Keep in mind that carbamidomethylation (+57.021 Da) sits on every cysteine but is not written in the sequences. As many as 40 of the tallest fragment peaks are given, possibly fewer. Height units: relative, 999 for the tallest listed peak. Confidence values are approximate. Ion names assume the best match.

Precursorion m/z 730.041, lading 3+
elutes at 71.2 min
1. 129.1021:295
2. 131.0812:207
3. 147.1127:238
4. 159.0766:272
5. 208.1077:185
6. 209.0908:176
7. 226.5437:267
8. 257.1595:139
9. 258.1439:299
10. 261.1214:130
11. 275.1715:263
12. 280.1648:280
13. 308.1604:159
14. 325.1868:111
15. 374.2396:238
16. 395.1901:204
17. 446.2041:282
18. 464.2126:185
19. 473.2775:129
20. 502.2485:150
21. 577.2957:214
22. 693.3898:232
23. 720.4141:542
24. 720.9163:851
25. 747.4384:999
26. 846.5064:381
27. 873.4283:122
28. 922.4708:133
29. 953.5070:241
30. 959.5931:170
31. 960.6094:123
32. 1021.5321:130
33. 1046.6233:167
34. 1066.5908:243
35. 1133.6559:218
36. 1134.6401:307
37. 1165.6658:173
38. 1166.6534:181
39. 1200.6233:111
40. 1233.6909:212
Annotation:
147.1127 → y1
502.2485 → y4
1200.6233 → y11
159.0766 → b2
129.1021 → y1-H2O
258.1439 → y2-H2O
131.0812 → a2
Interpretation: SAATLGGWMLGINKNATPEEK
How sure: 60%
Neutral mass: 2187.101 Da
Apparently also in the isolation window: QPVSSIVPYIVQK (2+), giving y2 275.1715, b3 325.1868, y3 374.2396, y6 747.4384, y7 846.5064, y8 959.5931, y9 1046.6233, y10 1133.6559

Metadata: Sample: Fervidobacterium pennivorans DSM 9078. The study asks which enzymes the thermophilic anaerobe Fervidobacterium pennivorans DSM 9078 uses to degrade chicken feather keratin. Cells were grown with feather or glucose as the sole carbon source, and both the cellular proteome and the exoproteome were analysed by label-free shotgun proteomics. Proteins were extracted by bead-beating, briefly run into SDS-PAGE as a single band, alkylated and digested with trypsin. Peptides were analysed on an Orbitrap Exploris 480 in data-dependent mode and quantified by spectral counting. Sample details: strain: DSM 9078; genome: CP003260. The proteins were cleaved with trypsin. The experiment used Orbitrap Exploris 480 as its mass spectrometer.